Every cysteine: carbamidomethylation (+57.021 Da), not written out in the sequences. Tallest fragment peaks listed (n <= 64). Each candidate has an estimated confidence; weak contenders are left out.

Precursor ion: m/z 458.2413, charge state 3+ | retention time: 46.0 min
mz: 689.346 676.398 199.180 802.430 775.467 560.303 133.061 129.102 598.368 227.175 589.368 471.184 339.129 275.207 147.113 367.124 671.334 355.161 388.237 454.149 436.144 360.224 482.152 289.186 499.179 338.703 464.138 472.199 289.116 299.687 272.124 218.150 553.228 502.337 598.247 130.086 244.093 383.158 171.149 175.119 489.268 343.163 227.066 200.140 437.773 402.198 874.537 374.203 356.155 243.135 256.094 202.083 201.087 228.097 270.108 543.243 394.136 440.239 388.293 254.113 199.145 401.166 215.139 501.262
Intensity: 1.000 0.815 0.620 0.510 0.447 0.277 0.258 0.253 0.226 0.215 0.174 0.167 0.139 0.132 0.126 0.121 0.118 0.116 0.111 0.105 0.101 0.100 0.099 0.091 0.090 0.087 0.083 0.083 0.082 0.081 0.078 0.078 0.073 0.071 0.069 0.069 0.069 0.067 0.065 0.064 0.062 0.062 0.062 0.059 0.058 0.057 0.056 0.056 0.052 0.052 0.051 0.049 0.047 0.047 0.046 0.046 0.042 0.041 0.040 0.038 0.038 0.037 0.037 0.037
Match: DQD[Dehydrated]SAVVSSNIKK [60%]; else DQDS[Dehydrated]AVVSSNIKK [30%]
The doubt is over which residue is modified.
Species: Saccharomyces cerevisiae
Measured neutral mass: 1371.702 Da
Matched peaks for the leading candidate: 147.113 (y1), 275.207 (y2), 388.293 (y3), 502.337 (y4), 589.368 (y5), 676.398 (y6), 338.703 (y6++), 775.467 (y7), 388.237 (y7++), 874.537 (y8), 437.773 (y8++), 244.093 (b2), 499.179 (b5), 598.247 (b6), 129.102 (y1-H2O), 130.086 (y1-NH3), 227.066 (b2-NH3), 482.152 (b5-NH3), 471.184 (a5), 256.094 (internal D[Dehydrated]SA), 289.116 (internal SSN), 355.161 (internal D[Dehydrated]SAV), 402.198 (internal SSNI)

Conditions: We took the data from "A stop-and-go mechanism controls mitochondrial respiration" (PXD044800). Origin (species): Saccharomyces cerevisiae. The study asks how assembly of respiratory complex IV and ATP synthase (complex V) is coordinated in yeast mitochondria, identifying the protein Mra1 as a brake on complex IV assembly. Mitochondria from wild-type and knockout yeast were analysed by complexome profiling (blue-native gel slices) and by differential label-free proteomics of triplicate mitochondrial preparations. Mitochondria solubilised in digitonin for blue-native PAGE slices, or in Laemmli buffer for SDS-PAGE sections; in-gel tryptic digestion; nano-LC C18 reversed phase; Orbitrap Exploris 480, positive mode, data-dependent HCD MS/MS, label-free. Protease: trypsin. Instrument = Orbitrap Exploris 480.